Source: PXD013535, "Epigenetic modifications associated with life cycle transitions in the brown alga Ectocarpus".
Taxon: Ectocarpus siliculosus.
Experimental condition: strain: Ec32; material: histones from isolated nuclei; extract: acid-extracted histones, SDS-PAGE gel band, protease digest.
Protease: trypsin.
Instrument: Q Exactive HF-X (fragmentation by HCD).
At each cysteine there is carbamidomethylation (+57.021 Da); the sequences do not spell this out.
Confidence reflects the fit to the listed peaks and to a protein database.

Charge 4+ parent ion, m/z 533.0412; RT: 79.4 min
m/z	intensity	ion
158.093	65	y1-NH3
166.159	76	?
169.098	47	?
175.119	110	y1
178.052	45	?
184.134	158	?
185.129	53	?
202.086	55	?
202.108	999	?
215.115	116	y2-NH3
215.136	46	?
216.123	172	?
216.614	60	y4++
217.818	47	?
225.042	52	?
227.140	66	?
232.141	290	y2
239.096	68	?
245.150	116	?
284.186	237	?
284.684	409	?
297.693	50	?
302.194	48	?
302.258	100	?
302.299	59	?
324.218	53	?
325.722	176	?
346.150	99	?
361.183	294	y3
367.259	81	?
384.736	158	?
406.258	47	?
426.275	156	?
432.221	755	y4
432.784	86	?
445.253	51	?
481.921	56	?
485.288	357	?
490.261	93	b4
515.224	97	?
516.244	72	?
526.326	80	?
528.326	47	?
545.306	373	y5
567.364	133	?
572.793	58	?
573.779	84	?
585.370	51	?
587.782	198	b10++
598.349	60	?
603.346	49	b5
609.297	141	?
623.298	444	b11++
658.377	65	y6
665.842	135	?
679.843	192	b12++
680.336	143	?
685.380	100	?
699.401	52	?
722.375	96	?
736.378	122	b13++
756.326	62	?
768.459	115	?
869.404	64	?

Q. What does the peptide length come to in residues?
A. 19 residues.

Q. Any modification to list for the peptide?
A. Negative.

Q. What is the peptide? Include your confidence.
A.
1) VDKFIFDDGHAIILLAEGR, 99%